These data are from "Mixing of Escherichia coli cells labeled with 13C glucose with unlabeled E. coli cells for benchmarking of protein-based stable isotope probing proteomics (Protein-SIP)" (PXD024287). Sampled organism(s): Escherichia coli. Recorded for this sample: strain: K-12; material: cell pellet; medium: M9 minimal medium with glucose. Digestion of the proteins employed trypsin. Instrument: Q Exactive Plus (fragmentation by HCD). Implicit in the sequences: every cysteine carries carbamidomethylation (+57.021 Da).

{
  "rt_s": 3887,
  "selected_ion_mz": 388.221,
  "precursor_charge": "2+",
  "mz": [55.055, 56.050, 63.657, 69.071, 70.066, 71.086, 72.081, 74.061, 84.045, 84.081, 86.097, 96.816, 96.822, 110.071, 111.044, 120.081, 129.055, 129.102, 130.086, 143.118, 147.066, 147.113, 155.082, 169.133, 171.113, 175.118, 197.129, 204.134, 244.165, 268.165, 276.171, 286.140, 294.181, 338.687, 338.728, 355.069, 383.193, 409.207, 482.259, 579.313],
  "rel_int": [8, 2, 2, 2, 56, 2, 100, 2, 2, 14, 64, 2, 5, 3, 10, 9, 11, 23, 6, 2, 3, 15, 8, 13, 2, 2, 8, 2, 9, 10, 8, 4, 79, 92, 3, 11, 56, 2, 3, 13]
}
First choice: VPGLDFK
Chance of being right: 99%
Mods: none; Elemental formula: C37H58N8O10; Theoretical neutral mass: 774.4276 Da; Bonds covered: 5 of 6; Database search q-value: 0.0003; Protein: Bifunctional purine biosynthesis protein PurH (purH, Q8X611); Location: 374-380; Measured neutral mass: 774.427 Da; Residues whose order the peaks leave open: G3-L4
Annotated peaks: 70.066: immonium P; 72.081: immonium V; 84.081: immonium K-NH3; 86.097: immonium L/I; 120.081: immonium F; 129.102: y1-H2O; 130.086: y1-NH3; 143.118: int GL-CO; 147.113: y1; 155.082: int PG; 169.133: a2; 171.113: int GL; 197.129: b2; 268.165: int PGL; 276.171: y2-H2O; 286.140: int GLD; 294.181: y2; 338.687: y6²⁺; 383.193: int PGLD; 409.207: y3; 482.259: b5; 579.313: y5